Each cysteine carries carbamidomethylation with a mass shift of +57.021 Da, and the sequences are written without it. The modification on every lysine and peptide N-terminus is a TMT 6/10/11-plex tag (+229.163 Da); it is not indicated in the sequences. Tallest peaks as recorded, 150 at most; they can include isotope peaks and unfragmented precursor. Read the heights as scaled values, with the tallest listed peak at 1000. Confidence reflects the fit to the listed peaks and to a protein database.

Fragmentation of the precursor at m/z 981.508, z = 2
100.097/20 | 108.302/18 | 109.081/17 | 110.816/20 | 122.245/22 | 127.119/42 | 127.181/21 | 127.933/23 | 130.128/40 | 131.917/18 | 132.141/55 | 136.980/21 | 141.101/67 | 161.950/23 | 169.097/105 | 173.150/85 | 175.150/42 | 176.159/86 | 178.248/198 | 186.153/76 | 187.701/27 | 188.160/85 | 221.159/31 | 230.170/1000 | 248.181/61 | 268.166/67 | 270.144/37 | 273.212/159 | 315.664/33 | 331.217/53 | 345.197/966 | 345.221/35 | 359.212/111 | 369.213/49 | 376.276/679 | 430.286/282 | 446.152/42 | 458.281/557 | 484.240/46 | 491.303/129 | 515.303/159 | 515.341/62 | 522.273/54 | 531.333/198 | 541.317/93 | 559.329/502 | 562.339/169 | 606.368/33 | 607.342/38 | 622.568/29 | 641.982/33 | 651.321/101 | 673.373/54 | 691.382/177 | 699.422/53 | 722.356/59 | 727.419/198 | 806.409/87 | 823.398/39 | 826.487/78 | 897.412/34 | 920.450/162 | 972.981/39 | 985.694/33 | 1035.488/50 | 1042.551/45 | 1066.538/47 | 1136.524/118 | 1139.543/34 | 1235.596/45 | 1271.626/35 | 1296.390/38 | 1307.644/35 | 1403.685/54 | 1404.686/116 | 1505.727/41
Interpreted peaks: y1 376.276, y2 491.303, y3 562.339, y4 691.382, y5 806.409, y6 920.450, y7 1035.488, y8 1136.524, y9 1235.596, y11 1403.685, b1 345.197, b2 458.281, b3 559.329, b5 727.419, b6 826.487, b10 1271.626, y4-H2O 673.373, b3-H2O 541.317, a2 430.286, a3 531.333, a5 699.422, int PA-CO 141.101, int PA 169.097, int PAV 268.166, int TPA 270.144, int TPAV 369.213, int TDND 446.152, int PAVTD 484.240, tag ion 230.170, reporter 127.119, reporter 130.128
Ranking: {"DLTPAVTDNDEADK": "99%"}
PTMs: only the fixed ones
Formula: C77[13C]8H138N18[15N]2O32
Bond coverage: 12 of 13
Protein: Selenocysteine-specific elongation factor (EEFSEC, P57772)
Position in protein: 383-396
Taxon: Homo sapiens
Residues the ladder does not order: P4-A5

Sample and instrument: The analysed material came from Homo sapiens. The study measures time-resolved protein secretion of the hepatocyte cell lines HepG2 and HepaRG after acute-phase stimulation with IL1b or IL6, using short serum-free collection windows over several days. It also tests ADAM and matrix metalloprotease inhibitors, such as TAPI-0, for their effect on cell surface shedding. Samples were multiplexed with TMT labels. Recorded for this sample: material: secretome (cell culture supernatant). Peptides were generated by digestion with trypsin. Run on Q Exactive.